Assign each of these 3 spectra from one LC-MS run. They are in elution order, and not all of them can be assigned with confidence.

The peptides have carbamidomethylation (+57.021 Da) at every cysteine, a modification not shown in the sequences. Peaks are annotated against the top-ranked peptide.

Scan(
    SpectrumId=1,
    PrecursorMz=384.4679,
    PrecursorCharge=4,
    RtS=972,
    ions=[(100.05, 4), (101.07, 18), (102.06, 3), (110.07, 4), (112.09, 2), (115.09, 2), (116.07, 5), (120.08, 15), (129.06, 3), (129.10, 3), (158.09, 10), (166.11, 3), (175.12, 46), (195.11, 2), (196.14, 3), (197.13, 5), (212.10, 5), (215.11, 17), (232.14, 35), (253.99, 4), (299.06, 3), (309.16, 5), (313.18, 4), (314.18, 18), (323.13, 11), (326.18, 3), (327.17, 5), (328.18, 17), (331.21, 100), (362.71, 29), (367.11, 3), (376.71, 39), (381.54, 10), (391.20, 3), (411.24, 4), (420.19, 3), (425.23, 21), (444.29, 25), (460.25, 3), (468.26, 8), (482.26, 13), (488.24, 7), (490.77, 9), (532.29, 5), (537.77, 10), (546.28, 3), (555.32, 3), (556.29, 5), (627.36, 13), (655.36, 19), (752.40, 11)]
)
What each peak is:
  175.12 y1 +R
  232.14 y2 +G
  331.21 y3 +V
  166.11 y3 2+
  444.29 y4 +I
  556.29 b4
  655.36 b5 +V
  328.18 b5 2+
  752.40 b6 +P
  376.71 b6 2+
  425.23 b7 2+ +P
  482.26 b8 2+ +N
  546.28 b9 2+ +Q
  158.09 y1-NH3
  215.11 y2-NH3
  314.18 y3-NH3
  555.32 y5-NH3
  537.77 b9-NH3 2+
  627.36 a5
  195.11 int. PP
  197.13 int. VP
  212.10 int. PN
  309.16 int. PPN
  101.07 imm Q
  110.07 imm H
  112.09 imm R-NH3
  120.08 imm F
Ranking:
1. FKHE(me)VPPNQIVGR: 0.75
2. FK(me)HEVPPNQIVGR: 0.15
Too few site-determining ions to place the modification firmly.

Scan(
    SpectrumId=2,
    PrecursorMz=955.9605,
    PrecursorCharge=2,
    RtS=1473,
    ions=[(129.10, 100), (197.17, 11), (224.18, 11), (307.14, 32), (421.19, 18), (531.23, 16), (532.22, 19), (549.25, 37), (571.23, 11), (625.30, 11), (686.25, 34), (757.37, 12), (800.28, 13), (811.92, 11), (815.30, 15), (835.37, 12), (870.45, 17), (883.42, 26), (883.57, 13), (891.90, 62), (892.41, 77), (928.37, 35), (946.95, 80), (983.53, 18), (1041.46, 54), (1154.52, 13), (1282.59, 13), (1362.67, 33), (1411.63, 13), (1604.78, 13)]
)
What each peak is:
  307.14 y2 +CK
  421.19 y3 +N
  549.25 y4 +Q
  686.25 y5 +D(na)
  815.30 y6 +E
  928.37 y7 +L
  1041.46 y8 +I
  1154.52 y9 +I
  1282.59 y10 +Q
  1411.63 y11 +E
  835.37 y13 2+ +EE
  891.90 y14 2+ +L
  757.37 b6
  870.45 b7 +I
  983.53 b8 +I
  1362.67 b11 +LED(na)
  1604.78 b13 +QN
  129.10 y1-H2O
  531.23 y4-H2O
  532.22 y4-NH3
  883.42 y14-NH3 2+
  224.18 b2-H2O
  946.95 p-H2O 2+
  892.41 y14 2+ M+1
Ranking:
1. KLEEEQIILEDQNCK and a sodium ion in place of a proton (+21.982 Da), position not fixed by the fragments: 0.90

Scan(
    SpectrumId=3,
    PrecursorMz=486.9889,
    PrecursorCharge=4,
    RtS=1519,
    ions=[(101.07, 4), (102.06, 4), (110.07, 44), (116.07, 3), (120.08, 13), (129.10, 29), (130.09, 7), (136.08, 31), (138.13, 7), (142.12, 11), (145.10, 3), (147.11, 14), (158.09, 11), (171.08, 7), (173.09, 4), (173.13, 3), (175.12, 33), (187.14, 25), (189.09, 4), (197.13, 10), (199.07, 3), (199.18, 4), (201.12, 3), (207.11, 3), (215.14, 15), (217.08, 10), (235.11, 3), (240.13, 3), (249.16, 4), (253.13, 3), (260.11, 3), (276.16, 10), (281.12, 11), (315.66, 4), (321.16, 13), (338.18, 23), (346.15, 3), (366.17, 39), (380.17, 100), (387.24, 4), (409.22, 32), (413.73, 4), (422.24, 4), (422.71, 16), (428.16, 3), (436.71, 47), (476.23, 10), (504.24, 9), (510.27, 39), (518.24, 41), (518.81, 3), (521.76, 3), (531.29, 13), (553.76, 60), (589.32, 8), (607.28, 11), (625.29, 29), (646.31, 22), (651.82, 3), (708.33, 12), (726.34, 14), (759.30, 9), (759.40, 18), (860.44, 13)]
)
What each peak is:
  175.12 y1 +R
  338.18 y2 +Y
  409.22 y3 +A
  510.27 y4 +T
  625.29 y5 +D
  726.34 y6 +T
  759.40 y13 2+
  281.12 b2 +HE(me)
  428.16 b3 +M(ox)
  380.17 b6 2+ +PPH
  436.71 b7 2+ +I
  518.24 b8 2+ +Y
  553.76 b9 2+ +A
  158.09 y1-NH3
  321.16 y2-NH3
  607.28 y5-H2O
  708.33 y6-H2O
  651.82 b11-H2O 2+
  253.13 a2
  145.10 int. TA-CO
  173.09 int. TA
  187.14 int. IT-CO
  189.09 int. TD-CO
  197.13 int. IT-H2O
  199.07 int. TD-H2O
  207.11 int. YA-CO
  215.14 int. IT
  217.08 int. TD
  235.11 int. YA
  110.07 imm H
  136.08 imm Y
Ranking:
1. HE(me)M(ox)PPHIYAITDTAYR: 0.90

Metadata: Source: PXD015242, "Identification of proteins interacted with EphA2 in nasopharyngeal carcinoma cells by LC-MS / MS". organism=Homo sapiens. Enzyme: trypsin. The peptide ions were fragmented by HCD; the mass spectrometer was Q Exactive.